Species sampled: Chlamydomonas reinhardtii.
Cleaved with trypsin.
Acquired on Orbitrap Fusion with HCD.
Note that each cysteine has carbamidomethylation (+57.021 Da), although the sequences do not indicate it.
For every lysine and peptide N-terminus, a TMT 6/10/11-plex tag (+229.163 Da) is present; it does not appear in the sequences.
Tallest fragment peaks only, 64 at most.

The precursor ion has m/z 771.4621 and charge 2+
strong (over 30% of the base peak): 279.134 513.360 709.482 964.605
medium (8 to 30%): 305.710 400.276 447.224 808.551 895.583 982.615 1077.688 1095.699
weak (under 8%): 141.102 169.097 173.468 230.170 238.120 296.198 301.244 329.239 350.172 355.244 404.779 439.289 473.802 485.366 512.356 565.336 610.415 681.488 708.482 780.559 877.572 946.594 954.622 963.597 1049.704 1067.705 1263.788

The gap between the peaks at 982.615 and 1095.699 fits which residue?
It works out to 113.084, which fits leucine or isoleucine (L/I) (residue mass 113.084).

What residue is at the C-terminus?
Tyrosine (Y).

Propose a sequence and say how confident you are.
1) VALPVVSSIPAPY: 99%

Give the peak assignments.
* 279.13 = y2
* 350.17 = y3
* 447.22 = y4
* 329.24 = b1
* 400.28 = b2
* 513.36 = b3
* 610.42 = b4
* 709.48 = b5
* 808.55 = b6
* 895.58 = b7
* 982.62 = b8
* 1095.70 = b9
* 1263.79 = b11
* 877.57 = b7-H2O
* 964.61 = b8-H2O
* 1077.69 = b9-H2O
* 301.24 = a1
* 485.37 = a3
* 681.49 = a5
* 780.56 = a6
* 954.62 = a8
* 1067.71 = a9
* 141.10 = internal-PA-CO
* 169.10 = internal-PA
* 296.20 = internal-PVV
* 230.17 = tag ion

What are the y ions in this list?
y2, y3 and y4.

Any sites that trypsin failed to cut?
It has none.

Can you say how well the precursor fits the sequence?
That is an error of +1.9 ppm, since the calculated m/z is 771.4607.